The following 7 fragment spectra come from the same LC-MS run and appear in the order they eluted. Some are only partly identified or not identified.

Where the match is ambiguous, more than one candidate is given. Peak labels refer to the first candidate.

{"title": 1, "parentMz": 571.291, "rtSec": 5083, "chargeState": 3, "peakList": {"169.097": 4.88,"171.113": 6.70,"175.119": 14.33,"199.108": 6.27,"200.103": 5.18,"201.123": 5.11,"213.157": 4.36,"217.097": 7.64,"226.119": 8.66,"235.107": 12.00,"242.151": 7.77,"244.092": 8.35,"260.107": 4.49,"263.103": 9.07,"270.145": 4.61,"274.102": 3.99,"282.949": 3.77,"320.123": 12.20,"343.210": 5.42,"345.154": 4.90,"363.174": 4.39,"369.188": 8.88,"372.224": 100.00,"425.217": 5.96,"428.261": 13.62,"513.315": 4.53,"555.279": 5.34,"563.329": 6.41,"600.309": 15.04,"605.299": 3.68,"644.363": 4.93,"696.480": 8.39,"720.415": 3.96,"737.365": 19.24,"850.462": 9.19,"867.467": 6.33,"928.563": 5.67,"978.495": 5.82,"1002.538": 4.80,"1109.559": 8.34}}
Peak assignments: {"y1 +R": 175.119, "y4 +GPV": 428.261, "y6 +GD": 600.309, "y7 +H": 737.365, "y7(2+)": 369.188, "y8 +L": 850.462, "y9 +Q": 978.495, "y10 +M": 1109.559, "y10(2+)": 555.279, "b2 +FN(deam)": 263.103, "b3 +G": 320.123, "a2": 235.107, "GAL internal": 242.151, "N(deam)GA internal": 244.092}
Peptide call: FN(deam)GALVMQLHGDGPVR
Confidence: 0.90
Could also be: none found
Formula: C75H118N22O22S; Monoisotopic mass: 1710.8512 Da; Intensity explained: 39%; Backbone bonds with an ion: 9 of 15; Observed mass: 1710.851 Da

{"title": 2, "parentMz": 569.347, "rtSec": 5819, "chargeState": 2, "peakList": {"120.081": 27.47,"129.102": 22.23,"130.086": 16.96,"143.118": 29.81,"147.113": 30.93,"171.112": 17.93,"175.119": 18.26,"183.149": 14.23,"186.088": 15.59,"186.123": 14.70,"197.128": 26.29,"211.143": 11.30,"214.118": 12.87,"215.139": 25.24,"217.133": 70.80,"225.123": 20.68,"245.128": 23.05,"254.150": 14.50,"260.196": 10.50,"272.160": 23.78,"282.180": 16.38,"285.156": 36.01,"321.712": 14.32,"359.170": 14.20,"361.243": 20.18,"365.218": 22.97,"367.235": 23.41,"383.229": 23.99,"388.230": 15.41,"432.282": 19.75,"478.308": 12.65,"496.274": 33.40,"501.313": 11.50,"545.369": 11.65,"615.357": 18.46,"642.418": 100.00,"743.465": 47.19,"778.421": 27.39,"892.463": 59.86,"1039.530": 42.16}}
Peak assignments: {"y1 +K": 147.113, "y2 +I": 260.196, "y3 +T": 361.243, "y4 +A": 432.282, "y5 +L": 545.369, "y6 +P": 642.418, "y6(2+)": 321.712, "y7 +T": 743.465, "b2 +(pyro)-EL": 225.123, "b5 +GLT": 496.274, "y1-18": 129.102, "y1-17": 130.086, "a2": 197.128, "a3": 254.150, "GLT internal": 272.160, "PLA internal": 282.180, "TPLA internal": 383.229}
Peptide call: (pyro)-ELGLTPLATIK
Confidence: 0.70
Could also be: something unlisted, probability 0.30
Observed mass: 1136.679 Da

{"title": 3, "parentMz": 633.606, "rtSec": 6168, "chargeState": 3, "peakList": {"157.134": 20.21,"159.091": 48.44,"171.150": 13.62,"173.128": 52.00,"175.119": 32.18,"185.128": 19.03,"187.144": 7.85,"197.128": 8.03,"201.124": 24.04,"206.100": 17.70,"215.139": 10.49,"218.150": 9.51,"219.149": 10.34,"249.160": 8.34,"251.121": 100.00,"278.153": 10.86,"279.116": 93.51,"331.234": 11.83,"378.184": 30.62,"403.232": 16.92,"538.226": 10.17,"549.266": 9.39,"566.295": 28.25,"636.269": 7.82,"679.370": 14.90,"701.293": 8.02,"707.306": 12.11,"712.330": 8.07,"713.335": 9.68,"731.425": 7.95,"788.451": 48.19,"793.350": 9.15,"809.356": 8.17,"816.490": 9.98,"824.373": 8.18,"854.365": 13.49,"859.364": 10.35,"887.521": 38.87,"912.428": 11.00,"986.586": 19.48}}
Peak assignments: {"y2 +MK": 278.153, "y6": 636.269, "y7 +A": 707.306, "y8 +F": 854.365, "b5": 538.226, "b6 +Y": 701.293, "b8 +TG": 859.364, "imm. W": 159.091}
Peptide call: HGLN(deam)DYTGWFAGDADMK
Confidence: 0.80
Could also be: something unlisted, probability 0.20
Observed mass: 1897.796 Da

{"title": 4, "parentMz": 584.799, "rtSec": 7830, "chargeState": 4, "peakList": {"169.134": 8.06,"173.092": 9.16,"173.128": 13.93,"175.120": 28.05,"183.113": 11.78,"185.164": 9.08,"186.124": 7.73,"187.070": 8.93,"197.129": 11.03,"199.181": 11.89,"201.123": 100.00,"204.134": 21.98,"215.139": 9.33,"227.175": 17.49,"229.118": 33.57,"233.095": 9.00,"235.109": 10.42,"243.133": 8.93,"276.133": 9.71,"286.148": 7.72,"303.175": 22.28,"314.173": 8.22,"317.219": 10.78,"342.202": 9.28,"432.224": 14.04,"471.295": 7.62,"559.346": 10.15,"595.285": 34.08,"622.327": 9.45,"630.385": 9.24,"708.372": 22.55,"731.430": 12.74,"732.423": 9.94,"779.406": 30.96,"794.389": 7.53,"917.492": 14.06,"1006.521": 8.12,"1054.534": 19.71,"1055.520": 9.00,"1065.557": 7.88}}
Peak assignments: {"y1 +R": 175.120, "y2 +Q": 303.175, "y3 +E": 432.224, "y4 +Y": 595.285, "y5 +L": 708.372, "y6 +A": 779.406, "y8 +FQ(deam)": 1055.520, "b3 +AGF": 276.133, "b10": 1054.534, "y2-17": 286.148, "Q(deam)AL internal": 314.173}
Peptide call: AGFQAIHLSEINFQ(deam)ALYEQR
Confidence: 0.35
Could also be: AGFQ(deam)AIHLSEINFQALYEQR, probability 0.30; AGFQAIHLSEIN(deam)FQALYEQR, probability 0.15; AGFQAIHLSEINFQALYEQR at M+1, probability 0.05
Observed mass: 2335.167 Da

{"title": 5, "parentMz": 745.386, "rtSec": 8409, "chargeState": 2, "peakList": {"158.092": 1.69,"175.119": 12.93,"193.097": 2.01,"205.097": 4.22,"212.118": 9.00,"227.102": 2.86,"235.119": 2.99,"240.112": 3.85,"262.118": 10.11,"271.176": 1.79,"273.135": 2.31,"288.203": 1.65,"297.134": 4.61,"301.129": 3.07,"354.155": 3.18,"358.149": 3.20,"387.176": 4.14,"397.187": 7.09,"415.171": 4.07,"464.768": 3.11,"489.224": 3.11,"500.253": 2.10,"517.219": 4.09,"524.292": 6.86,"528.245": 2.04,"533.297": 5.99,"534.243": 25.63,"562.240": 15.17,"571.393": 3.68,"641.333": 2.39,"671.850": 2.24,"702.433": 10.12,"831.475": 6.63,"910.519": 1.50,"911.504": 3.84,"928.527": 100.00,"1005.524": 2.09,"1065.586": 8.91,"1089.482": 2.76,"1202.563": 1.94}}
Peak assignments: {"y1 +R": 175.119, "y2 +L": 288.203, "y5 +GLL": 571.393, "y6 +M": 702.433, "y7 +E": 831.475, "y8 +P": 928.527, "y8(2+)": 464.768, "y9 +H": 1065.586, "y9(2+)": 533.297, "y12(2+) +GGY": 671.850, "b2 +FG": 205.097, "b3 +G": 262.118, "b5 +YH": 562.240, "b10": 1089.482, "b11 +L": 1202.563, "y1-17": 158.092, "y2-17": 271.176, "y8-18": 910.519, "y8-17": 911.504, "y9-18(2+)": 524.292, "a5": 534.243, "PE internal": 227.102, "HP internal": 235.119, "YH-28 internal": 273.135, "YH internal": 301.129, "GYH internal": 358.149, "GGYH internal": 415.171, "PEMGL internal": 528.245, "PEMGLL internal": 641.333}
Peptide call: FGGYHPEMGLLLR
Confidence: 0.99
Could also be: none found
Formula: C69H104N18O17S; Monoisotopic mass: 1488.7548 Da; Intensity explained: 85%; Backbone bonds with an ion: 11 of 12; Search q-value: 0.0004; Observed mass: 1488.757 Da

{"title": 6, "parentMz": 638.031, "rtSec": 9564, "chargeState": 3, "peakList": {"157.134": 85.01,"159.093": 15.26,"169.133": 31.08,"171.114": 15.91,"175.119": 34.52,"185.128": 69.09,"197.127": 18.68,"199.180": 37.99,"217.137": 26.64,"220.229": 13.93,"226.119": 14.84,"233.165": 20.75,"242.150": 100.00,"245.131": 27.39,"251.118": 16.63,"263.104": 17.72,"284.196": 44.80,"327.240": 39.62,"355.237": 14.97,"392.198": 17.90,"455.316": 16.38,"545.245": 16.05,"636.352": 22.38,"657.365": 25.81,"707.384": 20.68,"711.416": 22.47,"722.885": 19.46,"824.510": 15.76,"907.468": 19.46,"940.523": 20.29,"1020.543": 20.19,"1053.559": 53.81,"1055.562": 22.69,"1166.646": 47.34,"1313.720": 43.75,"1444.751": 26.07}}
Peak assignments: {"y6": 711.416, "y7 +I": 824.510, "y9 +ND": 1053.559, "y10 +I": 1166.646, "y11 +F": 1313.720, "y11(2+)": 657.365, "y12 +M": 1444.751, "y12(2+)": 722.885, "b2 +IA": 185.128, "b3 +G": 242.150, "b4 +L": 355.237, "a2": 157.134, "a4": 327.240, "GL internal": 171.114, "LM-28 internal": 217.137, "LM internal": 245.131, "GLL internal": 284.196, "LMF internal": 392.198}
Peptide call: IAGLLMFINDIH(cam)SLGLK
Confidence: 0.50
Could also be: IAGLLMFINDIHSLGLK(cam), probability 0.20; something unlisted, probability 0.30
Observed mass: 1911.071 Da

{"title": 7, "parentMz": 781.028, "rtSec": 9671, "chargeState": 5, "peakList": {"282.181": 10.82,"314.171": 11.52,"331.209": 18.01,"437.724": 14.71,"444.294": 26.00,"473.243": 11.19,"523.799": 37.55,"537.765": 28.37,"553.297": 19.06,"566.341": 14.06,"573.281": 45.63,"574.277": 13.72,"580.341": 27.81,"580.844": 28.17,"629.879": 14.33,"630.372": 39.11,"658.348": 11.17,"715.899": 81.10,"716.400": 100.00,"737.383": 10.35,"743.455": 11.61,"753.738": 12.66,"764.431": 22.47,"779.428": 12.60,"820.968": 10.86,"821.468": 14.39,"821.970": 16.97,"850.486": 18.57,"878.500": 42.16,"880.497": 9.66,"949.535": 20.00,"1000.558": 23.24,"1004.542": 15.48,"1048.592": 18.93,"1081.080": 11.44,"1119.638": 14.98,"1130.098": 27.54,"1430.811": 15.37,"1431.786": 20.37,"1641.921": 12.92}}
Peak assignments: {"y3 +VGR": 331.209, "y4 +L": 444.294, "y5 +W": 630.372, "y6 +L": 743.455, "y9 +GAE": 1000.558, "y20(2+)": 1081.080, "b7": 779.428, "b8 +V": 878.500, "b10(2+) +PA": 523.799, "b11(2+) +I": 580.341, "b12(2+) +V": 629.879, "b14(2+) +GD": 715.899, "b15(2+) +P": 764.431, "b16(2+) +L": 820.968, "PAI internal": 282.181, "EAI internal": 314.171, "PAIVGD internal": 553.297, "b11(2+)+i": 580.844, "b14(2+)+i": 716.400, "b16(2+)+i": 821.468, "b16(2+)+2i": 821.970}
Peptide call: AGIFRPHVPAIVGDPLPPQSVIDHAEAIGAELWLVGR at M+3
Confidence: 0.75
Could also be: AGIFRPHVPAIVGDPLPPQ(deam)SVIDHAEAIGAELWLVGR at M+2, probability 0.10
Observed mass: 3900.104 Da (M+3 peak)

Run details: Derived from Cupriavidus metallidurans CH34. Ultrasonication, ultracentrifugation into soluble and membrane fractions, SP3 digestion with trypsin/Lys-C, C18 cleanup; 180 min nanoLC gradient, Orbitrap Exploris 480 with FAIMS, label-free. Sample conditions: medium: Tris-buffered mineral salt medium with sodium gluconate. The proteins had been digested by trypsin. The instrument in this experiment was Orbitrap Exploris 480; ions were fragmented by HCD.